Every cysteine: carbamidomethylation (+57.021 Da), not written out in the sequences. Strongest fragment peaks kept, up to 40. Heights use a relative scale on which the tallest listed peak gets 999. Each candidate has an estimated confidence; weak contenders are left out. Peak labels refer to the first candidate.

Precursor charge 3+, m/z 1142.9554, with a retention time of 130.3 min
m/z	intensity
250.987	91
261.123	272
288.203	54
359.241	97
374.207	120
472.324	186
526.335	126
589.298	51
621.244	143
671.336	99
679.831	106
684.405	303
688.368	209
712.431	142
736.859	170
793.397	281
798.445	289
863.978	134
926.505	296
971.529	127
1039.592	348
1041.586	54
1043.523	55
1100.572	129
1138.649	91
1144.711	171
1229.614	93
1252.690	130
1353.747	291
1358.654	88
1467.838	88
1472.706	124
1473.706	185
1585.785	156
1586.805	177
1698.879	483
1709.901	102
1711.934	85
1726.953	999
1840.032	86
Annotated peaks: 971.53 -> y8, 1586.81 -> y14, 374.21 -> b3 +YIP, 1252.69 -> b11, 1353.75 -> b12 +T
Proposed peptide: YIPHPFLVVSVTLTSVSTENGITLKMPQQAR (confidence 0.60)
Precursor neutral mass: 3425.844 Da

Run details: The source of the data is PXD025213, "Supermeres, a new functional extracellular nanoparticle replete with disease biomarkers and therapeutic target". Organism(s): Homo sapiens. The protein sample was treated with trypsin for digestion. Acquired on Q Exactive Plus with HCD.